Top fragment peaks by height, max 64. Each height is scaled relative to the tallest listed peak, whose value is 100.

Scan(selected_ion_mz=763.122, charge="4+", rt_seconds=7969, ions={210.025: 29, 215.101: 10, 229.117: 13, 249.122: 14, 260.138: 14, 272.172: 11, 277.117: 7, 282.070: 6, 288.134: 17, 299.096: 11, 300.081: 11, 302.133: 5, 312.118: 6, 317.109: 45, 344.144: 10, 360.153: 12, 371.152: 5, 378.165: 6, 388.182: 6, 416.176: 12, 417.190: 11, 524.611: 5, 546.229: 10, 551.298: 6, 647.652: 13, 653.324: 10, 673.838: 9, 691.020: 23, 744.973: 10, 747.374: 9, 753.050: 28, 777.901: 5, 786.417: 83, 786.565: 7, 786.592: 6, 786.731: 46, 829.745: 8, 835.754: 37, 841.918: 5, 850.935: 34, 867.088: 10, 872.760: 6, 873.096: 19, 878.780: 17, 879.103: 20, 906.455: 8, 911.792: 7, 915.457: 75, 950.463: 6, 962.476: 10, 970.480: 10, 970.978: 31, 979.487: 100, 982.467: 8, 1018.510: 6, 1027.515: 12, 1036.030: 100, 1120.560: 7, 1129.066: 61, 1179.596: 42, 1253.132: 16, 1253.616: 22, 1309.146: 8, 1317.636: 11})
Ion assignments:
215.101  int DV
229.117  int VE
249.122  int FT
260.138  int TW-CO
272.172  y2
277.117  int EF
288.134  int TW
299.096  b3-H2O
300.081  b3-NH3
302.133  int SDV
317.109  b3
344.144  int DVE
360.153  int EFT-H2O
378.165  int EFT
388.182  a4
416.176  b4
524.611  y13³⁺
551.298  y9²⁺
653.324  y16³⁺
673.838  y11²⁺
691.020  y17³⁺
753.050  y18³⁺
777.901  y13-NH3²⁺
786.417  y13²⁺
786.731  y19³⁺
835.754  y20³⁺
841.918  y14-H2O²⁺
850.935  y14²⁺
878.780  y21³⁺
906.455  y15-H2O²⁺
911.792  y22³⁺
915.457  y15²⁺
970.480  y16-H2O²⁺
970.978  y16-NH3²⁺
979.487  y16²⁺
1027.515  y17-NH3²⁺
1036.030  y17²⁺
1120.560  y18-NH3²⁺
1129.066  y18²⁺
1179.596  y19²⁺
1253.132  y20²⁺
1309.146  y21-NH3²⁺
1317.636  y21²⁺
Putative peptide: NSDVEFTWLQEEPKNMGPWAYVRPR
ID confidence: almost certain, 99%
Formula: C138H201N37O40S | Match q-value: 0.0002 | Observed mass: 3048.459 Da | Residues whose order the peaks leave open: N1-D3, P13-K14, N15-M16, G17-R23, P24-R25

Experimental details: Species in the dataset: Leishmania tarentolae and Trypanosoma cruzi cruzi. The peptides come from proteins digested with trypsin. Acquisition instrument: Q Exactive.